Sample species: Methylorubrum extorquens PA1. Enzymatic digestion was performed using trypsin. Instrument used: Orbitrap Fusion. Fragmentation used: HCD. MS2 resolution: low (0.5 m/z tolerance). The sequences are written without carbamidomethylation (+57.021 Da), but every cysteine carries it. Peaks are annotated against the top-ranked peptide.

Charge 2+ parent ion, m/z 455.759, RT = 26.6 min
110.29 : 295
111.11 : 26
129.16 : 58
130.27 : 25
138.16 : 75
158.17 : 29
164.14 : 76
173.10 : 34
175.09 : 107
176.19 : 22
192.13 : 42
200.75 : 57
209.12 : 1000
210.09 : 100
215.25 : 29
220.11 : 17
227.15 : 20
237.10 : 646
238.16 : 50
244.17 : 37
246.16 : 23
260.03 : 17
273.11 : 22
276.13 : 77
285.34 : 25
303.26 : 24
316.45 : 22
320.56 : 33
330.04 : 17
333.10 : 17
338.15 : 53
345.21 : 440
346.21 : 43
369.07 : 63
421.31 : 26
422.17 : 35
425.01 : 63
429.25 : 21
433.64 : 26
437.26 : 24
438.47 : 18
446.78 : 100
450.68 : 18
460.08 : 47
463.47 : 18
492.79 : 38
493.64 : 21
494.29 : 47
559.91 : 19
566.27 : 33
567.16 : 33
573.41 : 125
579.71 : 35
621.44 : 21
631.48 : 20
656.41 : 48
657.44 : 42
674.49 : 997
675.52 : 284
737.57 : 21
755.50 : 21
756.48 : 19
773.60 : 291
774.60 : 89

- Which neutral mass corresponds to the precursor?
  Neutral mass: 909.503 Da; formula: (m/z − 1.00728) × 2.

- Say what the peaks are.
  175.09 = y1, 345.21 = y3, 573.41 = y5, 674.49 = y6, 773.60 = y7, 237.10 = b2, 338.15 = b3, 566.27 = b5, 158.17 = y1-17, 656.41 = y6-18, 755.50 = y7-18, 209.12 = a2, 446.78 = precursor-18^2, 675.52 = y6+i, 774.60 = y7+i

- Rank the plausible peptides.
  {"HVTLDGLR": 0.99}

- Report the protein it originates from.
  Phosphoglucosamine mutase (glmM, A9W9G7), residues 169 to 176.

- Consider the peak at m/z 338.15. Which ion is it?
  Peak at m/z 338.15, assigned b3: the first 3 residues (HVT), charge 1+.

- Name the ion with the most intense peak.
  m/z: 209.12 | Ion: a2 | Description: the first 2 residues (HV), charge 1+, minus CO

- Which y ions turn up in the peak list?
  y1, y3, y5, y6 and y7.